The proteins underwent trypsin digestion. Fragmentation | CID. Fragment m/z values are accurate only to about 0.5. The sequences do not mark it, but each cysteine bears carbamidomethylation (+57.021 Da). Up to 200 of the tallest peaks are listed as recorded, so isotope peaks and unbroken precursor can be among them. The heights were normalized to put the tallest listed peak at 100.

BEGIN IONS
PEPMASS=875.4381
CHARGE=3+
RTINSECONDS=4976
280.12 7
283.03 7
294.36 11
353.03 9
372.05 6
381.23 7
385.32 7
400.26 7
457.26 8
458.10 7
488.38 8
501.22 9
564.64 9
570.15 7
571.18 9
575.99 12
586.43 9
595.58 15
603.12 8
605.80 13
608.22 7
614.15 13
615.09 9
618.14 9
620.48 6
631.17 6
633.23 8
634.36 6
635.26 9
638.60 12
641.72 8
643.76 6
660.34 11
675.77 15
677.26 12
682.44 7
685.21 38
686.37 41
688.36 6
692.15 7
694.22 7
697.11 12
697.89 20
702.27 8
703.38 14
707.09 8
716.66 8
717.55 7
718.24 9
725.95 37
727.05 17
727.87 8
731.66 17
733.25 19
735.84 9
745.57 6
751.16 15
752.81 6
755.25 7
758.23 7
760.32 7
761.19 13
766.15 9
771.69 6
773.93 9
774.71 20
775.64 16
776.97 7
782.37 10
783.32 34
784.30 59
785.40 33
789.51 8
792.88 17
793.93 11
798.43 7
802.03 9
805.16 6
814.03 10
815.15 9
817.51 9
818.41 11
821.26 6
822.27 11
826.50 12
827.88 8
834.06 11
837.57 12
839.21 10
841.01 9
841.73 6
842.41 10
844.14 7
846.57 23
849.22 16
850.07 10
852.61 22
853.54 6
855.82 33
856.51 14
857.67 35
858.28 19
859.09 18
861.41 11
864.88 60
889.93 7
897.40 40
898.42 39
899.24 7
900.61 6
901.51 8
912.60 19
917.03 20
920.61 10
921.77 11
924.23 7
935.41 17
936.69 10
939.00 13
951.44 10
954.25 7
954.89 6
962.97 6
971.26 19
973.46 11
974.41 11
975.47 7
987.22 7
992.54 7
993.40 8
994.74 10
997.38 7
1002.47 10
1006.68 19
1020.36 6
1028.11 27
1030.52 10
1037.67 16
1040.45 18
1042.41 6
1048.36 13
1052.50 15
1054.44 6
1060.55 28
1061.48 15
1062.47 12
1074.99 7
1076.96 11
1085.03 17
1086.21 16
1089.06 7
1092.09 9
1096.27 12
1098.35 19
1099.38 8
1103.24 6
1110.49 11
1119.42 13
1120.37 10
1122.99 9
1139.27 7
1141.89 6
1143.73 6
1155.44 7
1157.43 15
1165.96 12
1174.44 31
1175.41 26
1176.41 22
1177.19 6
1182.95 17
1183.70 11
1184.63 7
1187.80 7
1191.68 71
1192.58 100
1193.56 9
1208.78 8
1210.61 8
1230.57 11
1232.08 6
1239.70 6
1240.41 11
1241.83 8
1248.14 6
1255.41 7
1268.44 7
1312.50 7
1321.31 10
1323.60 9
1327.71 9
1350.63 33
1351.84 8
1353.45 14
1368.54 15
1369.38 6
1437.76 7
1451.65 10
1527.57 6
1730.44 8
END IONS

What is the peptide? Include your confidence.
#1 LEADGKPYVTDNFNYIVDLYFK, high, 99%

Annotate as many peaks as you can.
457.26: y(3)
570.15: y(4)
685.21: y(5)
784.30: y(6)
897.40: y(7)
1060.55: y(8)
1174.44: y(9)
718.24: y(11)^2+
826.50: y(13)^2+
1191.68: y(20)^2+
614.15: b(6)
973.46: b(9)
725.95: b(13)^2+
783.32: b(14)^2+
864.88: b(15)^2+
1028.11: b(18)^2+
1165.96: b(20)^2+
1042.41: y(8)-18
694.22: b(7)-17
855.82: b(15)-18^2+ or b(15)-17^2+
785.40: y(6) isotope
1061.48: y(8) isotope
1175.41: y(9) isotope

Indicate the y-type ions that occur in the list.
y3, y4, y5, y6, y7, y8, y9, y11, y13 and y20.

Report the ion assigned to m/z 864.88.
m/z 864.88, ion b(15)^2+, the first 15 residues (LEADGKPYVTDNFNY), charge 2+.

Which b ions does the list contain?
b6, b9, b13, b14, b15, b18 and b20.

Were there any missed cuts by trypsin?
No, none.